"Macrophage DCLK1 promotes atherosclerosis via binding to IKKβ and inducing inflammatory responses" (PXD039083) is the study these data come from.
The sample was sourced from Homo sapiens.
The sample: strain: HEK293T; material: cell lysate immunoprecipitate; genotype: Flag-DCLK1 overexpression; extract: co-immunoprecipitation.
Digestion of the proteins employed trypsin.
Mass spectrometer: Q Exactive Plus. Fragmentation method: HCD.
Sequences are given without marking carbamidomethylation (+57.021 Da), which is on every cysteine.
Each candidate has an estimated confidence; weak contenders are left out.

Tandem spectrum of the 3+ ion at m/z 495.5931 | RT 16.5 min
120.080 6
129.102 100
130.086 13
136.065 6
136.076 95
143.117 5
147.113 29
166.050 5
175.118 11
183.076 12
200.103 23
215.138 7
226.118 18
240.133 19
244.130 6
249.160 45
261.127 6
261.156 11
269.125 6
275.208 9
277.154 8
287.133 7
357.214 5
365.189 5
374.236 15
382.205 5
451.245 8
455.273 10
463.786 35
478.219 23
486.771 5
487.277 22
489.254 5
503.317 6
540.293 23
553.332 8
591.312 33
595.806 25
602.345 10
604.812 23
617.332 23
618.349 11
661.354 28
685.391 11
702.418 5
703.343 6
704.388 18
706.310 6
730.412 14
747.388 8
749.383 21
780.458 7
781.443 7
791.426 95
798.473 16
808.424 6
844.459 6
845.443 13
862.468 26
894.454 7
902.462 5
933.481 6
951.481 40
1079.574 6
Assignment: YLEKGFEDEVKK
Conf.: firm, 99%
Modified residues: none
Calculated mass: 1483.7559 Da
Precursor mass error: +1.1 ppm
Matched intensity: 48%
Backbone bonds with an ion: 10 of 11
Precursor neutral mass: 1483.757 Da
Ion assignments:
120.080 6 imm. F
129.102 100 y1-18
130.086 13 y1-17
136.065 6 ?
136.076 95 imm. Y
143.117 5 ?
147.113 29 y1
166.050 5 ?
175.118 11 ?
183.076 12 ?
200.103 23 ?
215.138 7 ?
226.118 18 ?
240.133 19 ?
244.130 6 ?
249.160 45 a2
261.127 6 ?
261.156 11 ?
269.125 6 ?
275.208 9 y2
277.154 8 b2
287.133 7 ?
357.214 5 internal EVK
365.189 5 y6-18^2+
374.236 15 ?
382.205 5 ?
451.245 8 ?
455.273 10 ?
463.786 35 ?
478.219 23 ?
486.771 5 ?
487.277 22 ?
489.254 5 ?
503.317 6 y4
540.293 23 y9^2+
553.332 8 ?
591.312 33 b5
595.806 25 y10-18^2+
602.345 10 ?
604.812 23 y10^2+
617.332 23 ?
618.349 11 y5
661.354 28 y11^2+
685.391 11 ?
702.418 5 ?
703.343 6 ?
704.388 18 ?
706.310 6 ?
730.412 14 ?
747.388 8 y6
749.383 21 ?
780.458 7 ?
781.443 7 ?
791.426 95 ?
798.473 16 ?
808.424 6 ?
844.459 6 ?
845.443 13 ?
862.468 26 ?
894.454 7 y7
902.462 5 ?
933.481 6 ?
951.481 40 y8
1079.574 6 y9